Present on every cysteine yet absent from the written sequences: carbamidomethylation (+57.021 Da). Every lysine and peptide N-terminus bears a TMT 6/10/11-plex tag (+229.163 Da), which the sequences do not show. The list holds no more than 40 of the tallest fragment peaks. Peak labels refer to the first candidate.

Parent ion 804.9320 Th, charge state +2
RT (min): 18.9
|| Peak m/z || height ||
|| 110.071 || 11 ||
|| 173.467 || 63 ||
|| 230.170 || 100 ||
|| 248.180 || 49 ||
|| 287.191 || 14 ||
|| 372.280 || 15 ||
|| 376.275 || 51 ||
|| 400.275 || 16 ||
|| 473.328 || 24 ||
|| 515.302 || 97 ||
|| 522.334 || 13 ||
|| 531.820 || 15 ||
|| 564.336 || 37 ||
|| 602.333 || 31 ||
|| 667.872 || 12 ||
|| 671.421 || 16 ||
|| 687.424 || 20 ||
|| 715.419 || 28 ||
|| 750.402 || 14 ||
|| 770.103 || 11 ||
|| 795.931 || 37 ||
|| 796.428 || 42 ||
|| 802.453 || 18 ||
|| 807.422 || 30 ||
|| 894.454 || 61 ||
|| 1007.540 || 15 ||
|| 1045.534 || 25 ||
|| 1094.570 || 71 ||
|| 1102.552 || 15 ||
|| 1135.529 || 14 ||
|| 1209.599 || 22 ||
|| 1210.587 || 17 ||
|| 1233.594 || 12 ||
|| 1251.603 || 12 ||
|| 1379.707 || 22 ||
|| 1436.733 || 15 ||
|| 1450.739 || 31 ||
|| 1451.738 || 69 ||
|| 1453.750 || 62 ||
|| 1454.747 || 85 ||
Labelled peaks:
mz,ion
376.275,y1 +K
564.336,y3 +GM
750.402,y5 +GE
807.422,y6 +G
894.454,y7 +S
1007.540,y8 +I
1094.570,y9 +S
1209.599,y10 +D
287.191,b1 +G
400.275,b2 +I
515.302,b3 +D
602.333,b4 +S
715.419,b5 +I
802.453,b6 +S
1045.534,b9 +GGE
1102.552,b10 +G
1233.594,b11 +M
372.280,a2
687.424,a5
795.931,prec-H2O^2+
796.428,prec-NH3^2+
230.170,cleaved tag
Top candidate: GIDSISGGEGMK (confidence 99%)
Modifications: only the fixed ones | Formula: C62[13C]8H119N15[15N]2O23S | Precursor error: -6.2 ppm | Protein: Protein EFR3 (CTHT_0008180, G0RZZ6) | Taxon: Chaetomium thermophilum | Observed mass: 1607.849 Da | Residues whose order the peaks leave open: G8-E9

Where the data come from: Derived from Thermochaetoides thermophila. Mycelium ground in liquid nitrogen, phenol extraction, trypsin digestion, TMT-10plex labelling, high-pH reversed-phase fractionation; HILIC glycopeptide enrichment with PNGase F deglycosylation; nanoLC-MS/MS data-dependent acquisition on Orbitrap. The sample: strain: CGMCC 3.17990; material: mycelium; medium: CCM medium; time: 3 days growth; temperature: 30, 50 and 55 °C mixed in one TMT set; fraction: 15. The protease used was trypsin. Note that the data were acquired on Q Exactive Plus with HCD fragmentation.